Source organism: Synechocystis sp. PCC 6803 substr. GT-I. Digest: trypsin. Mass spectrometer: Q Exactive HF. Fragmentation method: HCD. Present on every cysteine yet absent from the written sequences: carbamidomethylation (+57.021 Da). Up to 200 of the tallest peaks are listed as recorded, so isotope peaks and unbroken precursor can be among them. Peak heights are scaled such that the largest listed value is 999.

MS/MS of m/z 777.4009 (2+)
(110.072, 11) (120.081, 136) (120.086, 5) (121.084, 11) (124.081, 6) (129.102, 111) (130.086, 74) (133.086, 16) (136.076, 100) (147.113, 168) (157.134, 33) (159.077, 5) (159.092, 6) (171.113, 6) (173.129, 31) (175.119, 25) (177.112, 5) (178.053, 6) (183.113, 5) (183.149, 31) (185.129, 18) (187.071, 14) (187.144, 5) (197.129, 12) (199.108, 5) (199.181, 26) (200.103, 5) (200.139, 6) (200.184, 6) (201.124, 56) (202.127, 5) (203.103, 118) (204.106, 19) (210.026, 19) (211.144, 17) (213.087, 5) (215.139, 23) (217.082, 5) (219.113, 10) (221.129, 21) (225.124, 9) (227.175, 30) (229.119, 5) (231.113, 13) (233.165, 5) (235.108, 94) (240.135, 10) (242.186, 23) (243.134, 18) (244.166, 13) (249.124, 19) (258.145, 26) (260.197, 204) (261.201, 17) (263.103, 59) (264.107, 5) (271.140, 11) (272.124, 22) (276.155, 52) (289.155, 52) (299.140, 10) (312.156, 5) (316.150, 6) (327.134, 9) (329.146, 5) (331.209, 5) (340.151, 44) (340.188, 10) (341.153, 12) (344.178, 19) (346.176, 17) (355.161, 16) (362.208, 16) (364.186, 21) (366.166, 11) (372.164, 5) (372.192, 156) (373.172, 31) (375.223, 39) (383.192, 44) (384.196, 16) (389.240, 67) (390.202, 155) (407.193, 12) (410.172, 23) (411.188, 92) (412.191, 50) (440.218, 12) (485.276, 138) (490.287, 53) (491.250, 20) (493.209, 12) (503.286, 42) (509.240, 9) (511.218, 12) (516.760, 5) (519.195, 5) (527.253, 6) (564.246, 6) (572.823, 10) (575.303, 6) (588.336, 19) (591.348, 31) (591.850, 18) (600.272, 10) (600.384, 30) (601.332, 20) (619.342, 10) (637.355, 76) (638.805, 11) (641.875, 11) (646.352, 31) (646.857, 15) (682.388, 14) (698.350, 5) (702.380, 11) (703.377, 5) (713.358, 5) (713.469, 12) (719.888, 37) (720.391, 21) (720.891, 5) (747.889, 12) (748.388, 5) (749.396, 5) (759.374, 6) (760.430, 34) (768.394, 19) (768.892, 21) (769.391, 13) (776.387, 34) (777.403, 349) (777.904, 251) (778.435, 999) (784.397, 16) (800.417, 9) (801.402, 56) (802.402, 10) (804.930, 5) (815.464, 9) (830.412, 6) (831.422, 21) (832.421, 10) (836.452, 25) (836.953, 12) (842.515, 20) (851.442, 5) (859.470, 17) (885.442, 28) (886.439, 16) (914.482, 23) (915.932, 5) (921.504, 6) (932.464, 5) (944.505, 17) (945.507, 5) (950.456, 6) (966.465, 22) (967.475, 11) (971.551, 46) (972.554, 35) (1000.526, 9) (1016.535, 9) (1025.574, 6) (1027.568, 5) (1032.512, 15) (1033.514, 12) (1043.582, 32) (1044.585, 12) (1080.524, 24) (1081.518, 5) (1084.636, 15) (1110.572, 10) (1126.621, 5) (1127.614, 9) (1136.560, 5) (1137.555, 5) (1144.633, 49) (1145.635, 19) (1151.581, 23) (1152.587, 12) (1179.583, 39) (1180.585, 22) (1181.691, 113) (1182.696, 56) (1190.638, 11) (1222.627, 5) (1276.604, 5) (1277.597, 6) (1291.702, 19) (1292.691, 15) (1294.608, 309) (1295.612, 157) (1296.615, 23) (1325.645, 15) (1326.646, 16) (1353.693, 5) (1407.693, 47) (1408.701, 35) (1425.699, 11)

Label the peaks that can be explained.
precursor++ = 777.40, b11 = 1294.61, precursor++ iso1 = 777.90, y2 = 260.20, y1 = 147.11, b11 iso1 = 1295.61, imm(F) = 120.08, y1-H2O = 129.10, a2 = 235.11, y11-H2O++ = 637.36, y1-NH3 = 130.09, b2 = 263.10, y10 = 1144.63, b12 = 1407.69, b10 = 1179.58, y3 = 375.22, y12++ = 719.89, b12 iso1 = 1408.70, y9 = 1043.58, y11++ = 646.35, a10 = 1151.58, b3 = 410.17, b11 iso2 = 1296.62, y2-H2O = 242.19, b8 = 966.47, b10 iso1 = 1180.59, precursor-NH3++ = 768.89, y12++ iso1 = 720.39, y5 = 588.34, y11 = 1291.70, y10 iso1 = 1145.64, precursor-H2O++ = 768.39, y7 = 859.47, y2 iso1 = 261.20, y11++ iso1 = 646.86, precursor-NH3++ iso1 = 769.39, y9 iso1 = 1044.59, b4-H2O = 493.21, a10 iso1 = 1152.59, b4 = 511.22, imm(F) iso1 = 121.08, b8 iso1 = 967.48, b11-H2O++ = 638.81, y10++ = 572.82, y10-NH3 = 1127.61, y9-H2O = 1025.57, b11-H2O iso1 = 1277.60, b5-H2O = 564.25, b11-H2O = 1276.60, b7 = 851.44, b2 iso1 = 264.11, y10-H2O = 1126.62, int. DNV = 329.15, y12++ iso2 = 720.89

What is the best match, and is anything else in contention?
  DFFTALRDNVDLK - firm, 99%

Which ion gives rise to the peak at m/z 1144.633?
Ion y10 is the peak at m/z 1144.633: the last 10 residues (TALRDNVDLK), charge 1+.

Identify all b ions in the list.
b2, b3, b4, b7, b8, b10, b11 and b12.